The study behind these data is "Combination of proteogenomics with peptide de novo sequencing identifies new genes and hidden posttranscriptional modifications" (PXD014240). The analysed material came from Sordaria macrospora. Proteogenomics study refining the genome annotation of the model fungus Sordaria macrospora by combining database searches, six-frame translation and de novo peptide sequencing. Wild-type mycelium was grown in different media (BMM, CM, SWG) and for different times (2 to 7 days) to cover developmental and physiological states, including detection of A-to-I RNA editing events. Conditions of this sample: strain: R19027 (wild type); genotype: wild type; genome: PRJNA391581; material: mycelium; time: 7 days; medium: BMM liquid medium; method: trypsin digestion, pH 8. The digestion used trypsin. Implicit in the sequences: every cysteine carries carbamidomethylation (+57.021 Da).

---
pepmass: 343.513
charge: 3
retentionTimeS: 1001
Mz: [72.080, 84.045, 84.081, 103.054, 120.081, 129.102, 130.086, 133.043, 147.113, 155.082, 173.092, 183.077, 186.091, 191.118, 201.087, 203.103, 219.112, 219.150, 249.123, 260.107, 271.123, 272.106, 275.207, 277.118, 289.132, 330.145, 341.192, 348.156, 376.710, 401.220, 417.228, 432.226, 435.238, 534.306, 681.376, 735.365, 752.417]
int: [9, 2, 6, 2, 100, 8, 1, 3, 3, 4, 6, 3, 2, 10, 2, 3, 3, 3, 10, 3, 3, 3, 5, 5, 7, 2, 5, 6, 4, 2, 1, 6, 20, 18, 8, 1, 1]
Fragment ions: imm. F at 120.081 | y_3 at 435.238 | y_4 at 534.306 | AF-CO internal at 191.118 | a_2 at 249.123 | imm. V at 72.080 | y_5 at 681.376 | y_1-H2O at 129.102 | CK internal at 289.132 | b_3 at 348.156 | y_7-H2O++ at 432.226 | imm. K-NH3 at 84.081 | EA-CO internal at 173.092 | y_2 at 275.207 | y_5++ at 341.192 | b_2 at 277.118 | y_6++ at 376.710 | AF internal at 219.112 | y_1 at 147.113 | VC internal at 260.107 | EA-H2O internal at 183.077 | imm. C(cam) at 133.043 | EA internal at 201.087 | b_3-H2O at 330.145 | imm. E-H2O at 84.045 | y_6 at 752.417 | y_3-H2O at 417.228 | y_1-NH3 at 130.086
Match: FEAFVCKK [almost certain, 99%]
Mods: only the fixed ones
Molecular formula: C48H73N11O12S
Explained intensity: 92%
Bond coverage: 6 of 7
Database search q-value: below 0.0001
Neutral mass: 1027.517 Da
Order taken from the database: F1-E2